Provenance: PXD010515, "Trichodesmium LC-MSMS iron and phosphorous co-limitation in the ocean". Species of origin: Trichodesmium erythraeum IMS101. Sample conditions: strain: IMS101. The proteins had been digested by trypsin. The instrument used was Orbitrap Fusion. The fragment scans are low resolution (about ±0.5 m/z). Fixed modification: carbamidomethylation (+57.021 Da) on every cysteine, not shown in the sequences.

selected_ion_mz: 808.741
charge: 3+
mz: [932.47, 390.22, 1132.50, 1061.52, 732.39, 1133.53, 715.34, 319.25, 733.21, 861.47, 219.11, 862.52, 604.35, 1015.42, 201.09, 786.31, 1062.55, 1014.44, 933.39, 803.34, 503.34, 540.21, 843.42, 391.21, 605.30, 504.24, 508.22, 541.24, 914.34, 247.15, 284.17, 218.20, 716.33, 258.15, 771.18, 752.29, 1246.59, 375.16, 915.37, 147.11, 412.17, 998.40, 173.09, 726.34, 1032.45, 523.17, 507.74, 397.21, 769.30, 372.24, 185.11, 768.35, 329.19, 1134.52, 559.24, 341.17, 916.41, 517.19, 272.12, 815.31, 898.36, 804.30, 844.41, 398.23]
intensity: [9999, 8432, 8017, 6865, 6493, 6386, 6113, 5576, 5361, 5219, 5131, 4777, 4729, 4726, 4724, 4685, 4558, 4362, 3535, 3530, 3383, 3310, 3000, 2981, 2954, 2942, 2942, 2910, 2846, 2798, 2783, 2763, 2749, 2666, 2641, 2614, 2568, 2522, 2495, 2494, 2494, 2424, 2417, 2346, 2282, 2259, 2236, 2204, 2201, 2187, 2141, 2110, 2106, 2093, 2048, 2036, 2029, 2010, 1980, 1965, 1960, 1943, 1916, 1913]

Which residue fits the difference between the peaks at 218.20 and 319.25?
That is a gap of 101.05, so it matches threonine (T) (residue mass 101.05).

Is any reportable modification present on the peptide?
None.

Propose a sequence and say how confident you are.
VFQENNAQTFLAEAEQTIATAK
Confidence: 99%
Not ruled out: -

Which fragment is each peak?
y1	147.11
y2	218.20
y3	319.25
y4	390.22
y5	503.34
y6	604.35
y7	732.39
y8	861.47
y9	932.47
y10	1061.52
y11	1132.50
b2	247.15
b3	375.16
b7	803.34
b9	1032.45
y2-NH3	201.09
y4-H2O	372.24
b7-NH3	786.31
b8-NH3	914.34
b9-H2O	1014.44
b9-NH3	1015.42
a2	219.11
b6-NH3 or y7-NH3	715.34
y4 M+1	391.21
b7 M+1	804.30
y9 M+1	933.39
y10 M+1	1062.55
y11 M+1	1133.53

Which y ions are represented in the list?
y1, y2, y3, y4, y5, y6, y7, y8, y9, y10 and y11.

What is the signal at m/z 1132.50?
The ion at m/z 1132.50 is y11, corresponding to the last 11 residues (AEAEQTIATAK), charge 1+.

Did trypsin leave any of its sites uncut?
Zero.

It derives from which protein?
Uncharacterized protein (Tery_3829, Q10Y02), residues 213 to 234.